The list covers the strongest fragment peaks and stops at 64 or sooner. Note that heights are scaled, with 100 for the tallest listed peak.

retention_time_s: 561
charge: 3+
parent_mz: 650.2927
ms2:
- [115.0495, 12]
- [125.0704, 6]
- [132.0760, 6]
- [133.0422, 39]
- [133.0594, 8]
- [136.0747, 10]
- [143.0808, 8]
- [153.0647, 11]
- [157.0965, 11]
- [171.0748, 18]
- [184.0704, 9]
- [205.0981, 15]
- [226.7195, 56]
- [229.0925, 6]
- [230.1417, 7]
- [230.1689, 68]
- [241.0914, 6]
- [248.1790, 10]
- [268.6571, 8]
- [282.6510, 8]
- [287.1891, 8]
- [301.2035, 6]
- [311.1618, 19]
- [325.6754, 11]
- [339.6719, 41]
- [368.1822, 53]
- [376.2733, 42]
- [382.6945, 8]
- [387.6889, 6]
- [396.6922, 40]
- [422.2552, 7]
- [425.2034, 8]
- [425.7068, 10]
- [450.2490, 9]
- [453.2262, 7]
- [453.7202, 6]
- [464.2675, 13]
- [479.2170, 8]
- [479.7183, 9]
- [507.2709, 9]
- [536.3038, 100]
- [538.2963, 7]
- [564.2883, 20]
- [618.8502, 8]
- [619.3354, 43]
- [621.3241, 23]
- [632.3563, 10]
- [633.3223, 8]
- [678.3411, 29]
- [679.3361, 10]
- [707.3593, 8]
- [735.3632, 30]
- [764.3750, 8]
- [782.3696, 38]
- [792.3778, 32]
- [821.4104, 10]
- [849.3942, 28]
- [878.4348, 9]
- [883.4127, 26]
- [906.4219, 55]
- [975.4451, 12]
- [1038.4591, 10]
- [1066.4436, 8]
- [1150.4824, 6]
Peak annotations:
y2 536.3038
cleaved tag 230.1689
b10 906.4219
y1 376.2733
immonium C(cam) 133.0422
y4 782.3696
b8 792.3778
b7 735.3632
b6 678.3411
b9 849.3942
y5 883.4127
b5 621.3241
b4 564.2883
internal GG 115.0495
a9 821.4104
a11 1038.4591
b6 M+1 679.3361
immonium Y 136.0747
a10 878.4348
b3 507.2709
b2 450.2490
a7 707.3593
y2^2 268.6571
y4-H2O 764.3750
b1 287.1891
b11 1066.4436
y3-H2O 633.3223
y4-H2O^2 382.6945
a2 422.2552
internal GGGG 229.0925
Ranking:
1. (tmt)-GYGGGGGGGGC(cam)TMDC(cam)K(tmt): 99%
Elemental formula: C72[13C]8H127N21[15N]2O27S3 | Calculated monoisotopic mass: 1947.8643 Da | Matched intensity: 58% | Backbone bonds with an ion: 14 of 15 | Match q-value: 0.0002 | Precursor neutral mass: 1947.856 Da

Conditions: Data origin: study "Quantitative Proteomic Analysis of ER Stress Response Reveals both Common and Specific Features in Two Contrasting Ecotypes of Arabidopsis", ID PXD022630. This sample is of Arabidopsis thaliana origin. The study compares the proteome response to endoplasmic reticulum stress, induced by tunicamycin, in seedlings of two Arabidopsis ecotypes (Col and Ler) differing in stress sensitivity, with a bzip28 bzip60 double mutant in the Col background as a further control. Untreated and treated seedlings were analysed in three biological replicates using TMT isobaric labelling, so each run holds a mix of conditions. Protease used: trypsin. Precursors were fragmented using HCD; instrument: Q Exactive.